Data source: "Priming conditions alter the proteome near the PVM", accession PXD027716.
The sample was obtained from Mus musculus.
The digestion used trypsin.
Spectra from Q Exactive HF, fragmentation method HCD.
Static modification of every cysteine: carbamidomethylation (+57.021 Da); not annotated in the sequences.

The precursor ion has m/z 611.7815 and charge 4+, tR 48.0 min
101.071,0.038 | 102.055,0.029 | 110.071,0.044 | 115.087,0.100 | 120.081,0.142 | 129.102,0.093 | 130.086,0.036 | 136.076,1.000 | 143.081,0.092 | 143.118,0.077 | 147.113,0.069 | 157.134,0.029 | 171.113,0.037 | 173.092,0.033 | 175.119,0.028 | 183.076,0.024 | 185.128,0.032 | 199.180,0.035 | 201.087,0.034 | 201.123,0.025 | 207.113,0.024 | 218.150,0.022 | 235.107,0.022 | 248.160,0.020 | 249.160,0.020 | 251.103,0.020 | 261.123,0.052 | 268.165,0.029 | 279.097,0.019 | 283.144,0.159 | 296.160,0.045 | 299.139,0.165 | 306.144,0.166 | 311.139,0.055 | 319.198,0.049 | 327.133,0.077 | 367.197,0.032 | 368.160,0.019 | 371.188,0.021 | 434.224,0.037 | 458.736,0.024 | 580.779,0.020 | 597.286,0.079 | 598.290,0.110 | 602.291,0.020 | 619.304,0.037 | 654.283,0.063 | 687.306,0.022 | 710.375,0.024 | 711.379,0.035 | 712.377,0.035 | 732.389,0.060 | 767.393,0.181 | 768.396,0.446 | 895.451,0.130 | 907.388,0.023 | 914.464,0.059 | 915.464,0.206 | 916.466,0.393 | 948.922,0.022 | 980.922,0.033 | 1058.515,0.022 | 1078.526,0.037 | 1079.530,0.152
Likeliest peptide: EAIAVFM(+15.99)EHSFKDDEQEFQK [high]
Chemical formula: C108H158N26O37S; Calculated monoisotopic mass: 2443.1002 Da; Cleavages seen: 5 of 19; Measured neutral mass: 2443.097 Da
Peak annotations: 120.081 [Imm-F], 129.102 [y1-H2O], 147.113 [y1], 654.283 [y15 3+], 296.160 [b3-H2O], 110.071 [Imm-H], 101.071 [Imm-Q], 130.086 [y1-NH3], 201.087 [b2], 173.092 [a2], 980.922 [y15 2+], 367.197 [b4-H2O], 102.055 [a1], 183.076 [b2-H2O], 907.388 [y14 2+], 687.306 [y16 3+], 948.922 [y15-CH4SO 2+]
Probably co-isolated: AAYFGIYDTAK [z=2] - 143.081 [b2], 218.150 [y2], 306.144 [b3], 319.198 [y3], 434.224 [y4], 597.286 [y5], 710.375 [y6], 767.393 [y7], 914.464 [y8]